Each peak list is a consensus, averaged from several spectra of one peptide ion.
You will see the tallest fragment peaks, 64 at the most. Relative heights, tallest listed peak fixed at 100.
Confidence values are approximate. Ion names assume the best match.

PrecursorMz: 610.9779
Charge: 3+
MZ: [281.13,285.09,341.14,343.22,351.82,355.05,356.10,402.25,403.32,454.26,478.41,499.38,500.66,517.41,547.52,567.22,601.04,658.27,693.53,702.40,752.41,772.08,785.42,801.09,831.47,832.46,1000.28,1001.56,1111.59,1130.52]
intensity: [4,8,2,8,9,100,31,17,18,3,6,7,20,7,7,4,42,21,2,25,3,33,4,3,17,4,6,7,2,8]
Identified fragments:
y_3 +LNR 402.25
y_6 +VSN 702.40
y_6 2+ 351.82
y_7 +E 831.47
y_13 2+ 752.41
b_9 2+ 500.66
b_14 2+ 772.08
y_4-NH3 499.38
b_10-H2O 1111.59
b_6 or b_12 2+ 658.27
y_7 iso1 832.46
Top hit: LTITDNDNIEVSNLNR
Conf.: very likely
Mods: none | Molecular formula: C75H127N23O30 | Calculated mass: 1829.9119 Da | Matched intensity: 37% | Order not fixed by the main ion series: L1-I3, T4-I9, V11-N13, N15-R16

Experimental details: Derived from Plasmodium falciparum. Peptides were fragmented with CID. Expect fragment mass errors of up to 0.5 m/z.